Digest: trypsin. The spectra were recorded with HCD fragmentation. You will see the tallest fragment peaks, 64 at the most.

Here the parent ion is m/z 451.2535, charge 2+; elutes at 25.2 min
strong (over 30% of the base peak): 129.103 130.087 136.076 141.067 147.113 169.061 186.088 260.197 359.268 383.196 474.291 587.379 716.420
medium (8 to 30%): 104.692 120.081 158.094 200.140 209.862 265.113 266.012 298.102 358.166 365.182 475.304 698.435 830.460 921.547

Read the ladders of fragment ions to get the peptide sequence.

Precursor m/z = 451.2535, charge = 2+, neutral mass = 900.492 Da.

From a start of water plus a proton (19.018), the y ions read from the C-terminal end:
y1 147.113: +128.095 = K
y2 260.197: +113.084 = L/I
y3 359.268: +99.071 = V
y4 474.291: +115.023 = D
y5 587.379: +113.088 = L/I
y6 716.420: +129.041 = E
y7 830.460: +114.040 = N
Intact peptide (MH+) less the final y ion: 71.04 = A

The peptide comes out as ANELDVLK, calculated mass 900.492 Da. The mass differences alone cannot distinguish L from I.

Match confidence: secure, 99%
Marked peaks:
147.113 → y1+
474.291 → y4+
716.420 → y6+
186.088 → b2+
587.379 → y5+
260.197 → y2+
169.061 → b2-NH3+
129.103 → y1-H2O+
130.087 → y1-NH3+
359.268 → y3+
298.102 → b3-NH3+
830.460 → y7+
158.094 → a2+